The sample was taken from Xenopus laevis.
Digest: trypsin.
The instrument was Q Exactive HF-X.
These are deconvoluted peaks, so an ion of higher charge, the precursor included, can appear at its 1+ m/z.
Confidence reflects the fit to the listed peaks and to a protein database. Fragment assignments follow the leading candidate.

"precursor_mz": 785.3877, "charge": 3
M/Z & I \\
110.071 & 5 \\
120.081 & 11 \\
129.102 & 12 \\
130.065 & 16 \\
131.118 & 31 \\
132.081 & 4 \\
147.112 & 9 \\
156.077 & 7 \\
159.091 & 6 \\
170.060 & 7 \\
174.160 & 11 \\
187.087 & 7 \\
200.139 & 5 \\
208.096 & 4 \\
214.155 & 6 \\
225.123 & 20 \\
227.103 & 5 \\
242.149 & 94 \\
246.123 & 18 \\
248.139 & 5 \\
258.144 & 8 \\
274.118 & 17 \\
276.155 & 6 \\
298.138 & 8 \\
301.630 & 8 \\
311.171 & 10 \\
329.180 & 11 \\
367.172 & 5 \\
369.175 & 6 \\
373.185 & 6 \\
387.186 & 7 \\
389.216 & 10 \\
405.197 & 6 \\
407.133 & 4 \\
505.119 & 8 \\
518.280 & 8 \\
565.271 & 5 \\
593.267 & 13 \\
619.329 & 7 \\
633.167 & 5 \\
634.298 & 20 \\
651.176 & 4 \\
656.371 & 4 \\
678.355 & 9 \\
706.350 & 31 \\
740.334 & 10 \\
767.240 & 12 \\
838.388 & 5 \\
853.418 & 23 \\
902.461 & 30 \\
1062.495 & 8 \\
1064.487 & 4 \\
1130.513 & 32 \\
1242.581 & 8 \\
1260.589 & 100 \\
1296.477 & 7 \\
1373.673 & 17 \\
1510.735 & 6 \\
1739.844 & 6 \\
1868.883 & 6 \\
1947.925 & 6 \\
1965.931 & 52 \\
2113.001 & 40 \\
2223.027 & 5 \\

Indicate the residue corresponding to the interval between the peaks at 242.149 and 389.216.
The match is phenylalanine (F): gap 147.067, residue mass 147.068.

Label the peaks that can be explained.
1260.589 → y10
242.149 → b2
1965.931 → y17
2113.001 → y18
902.461 → y7
225.123 → b2-NH3
1373.673 → y11
593.267 → internal-PEAASH
129.102 → y1-H2O
120.081 → immonium F
389.216 → b3
147.112 → y1
1062.495 → y8
518.280 → y4
1242.581 → y10-H2O
258.144 → y2-H2O
298.138 → internal-PEA
619.329 → y5
387.186 → y3-H2O
1868.883 → y16
369.175 → internal-PEAA
405.197 → y3
373.185 → internal-QFP
276.155 → y2
1510.735 → y12
214.155 → a2
1947.925 → y17-H2O
1739.844 → y15
159.091 → immonium W
227.103 → internal-PE
110.071 → immonium H
367.172 → internal-AASH

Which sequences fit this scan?
IQFPEAASHLPTC(cam)PWTIEEK, very high

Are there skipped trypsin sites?
Missed cleavages: none.

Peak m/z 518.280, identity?
Assignment for m/z 518.280: y4, i.e. the last 4 residues (IEEK), charge 1+.

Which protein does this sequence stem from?
Cystatin domain-containing protein (XELAEV_18029648mg, A0A974HHY9), residues 442 to 461 (other genes whose proteins hold it: 3).

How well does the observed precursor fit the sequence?
The error is 0.0 ppm relative to the theoretical m/z of 785.3877.